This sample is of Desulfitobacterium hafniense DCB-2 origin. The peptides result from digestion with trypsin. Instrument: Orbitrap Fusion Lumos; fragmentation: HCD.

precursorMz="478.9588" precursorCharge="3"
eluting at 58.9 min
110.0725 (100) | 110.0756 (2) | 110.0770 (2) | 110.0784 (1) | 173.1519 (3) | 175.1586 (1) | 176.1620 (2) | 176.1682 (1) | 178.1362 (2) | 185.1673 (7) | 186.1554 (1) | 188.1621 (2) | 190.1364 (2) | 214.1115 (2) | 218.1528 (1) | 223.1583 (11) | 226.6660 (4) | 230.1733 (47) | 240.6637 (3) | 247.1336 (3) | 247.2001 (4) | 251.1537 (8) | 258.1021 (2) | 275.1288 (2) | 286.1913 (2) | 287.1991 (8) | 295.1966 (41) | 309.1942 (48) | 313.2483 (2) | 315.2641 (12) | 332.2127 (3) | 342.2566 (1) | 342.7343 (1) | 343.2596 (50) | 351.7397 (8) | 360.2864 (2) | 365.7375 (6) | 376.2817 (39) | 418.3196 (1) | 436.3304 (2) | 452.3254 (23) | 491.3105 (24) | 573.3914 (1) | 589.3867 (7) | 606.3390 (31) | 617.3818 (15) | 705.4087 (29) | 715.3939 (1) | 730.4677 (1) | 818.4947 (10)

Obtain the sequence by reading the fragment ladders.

The precursor, m/z 478.9588 with charge state 3+, has neutral mass 1433.855 Da.

y series, C-terminal residue first, counted from water plus a proton (19.018):
y1 376.2817: +357.2639 = K(+229.16)
y2 491.3105: +115.0288 = D
y3 606.3390: +115.0285 = D
y4 705.4087: +99.0697 = V
y5 818.4947: +113.0860 = L/I
Taking the last y ion from MH+ leaves 616.37 = a gap, left open

In the b series, reading runs from the N-terminus and begins at a proton (1.007):
b1 343.2596: +342.2523 = L/I with the terminal +229.16
b3 617.3818: +274.1222 = a mass that would fit H + H
b4 730.4677: +113.0859 = L/I

These singly charged ions give only part of the sequence: [TMT6plex]-L[gap 274.1222]LVDDK[TMT6plex]. L = Leu or Ile.

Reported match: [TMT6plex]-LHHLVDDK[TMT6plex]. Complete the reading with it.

274.1222 = HH (calculated 274.118)
Its calculated mass is 1433.840 Da, and the precursor gives 1433.855.

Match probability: 99%
Ions assigned:
mz,ion
110.0725,Imm-H
343.2596,b1
309.1942,b3++
230.1733,cleaved tag
376.2817,y1
606.3390,y3
705.4087,y4
491.3105,y2
452.3254,a2
617.3818,b3
315.2641,a1
223.1583,internal-HL-CO
818.4947,y5
251.1537,internal-HL
589.3867,a3
365.7375,b4++
240.6637,b2++
247.1336,internal-HH-CO
275.1288,internal-HH
730.4677,b4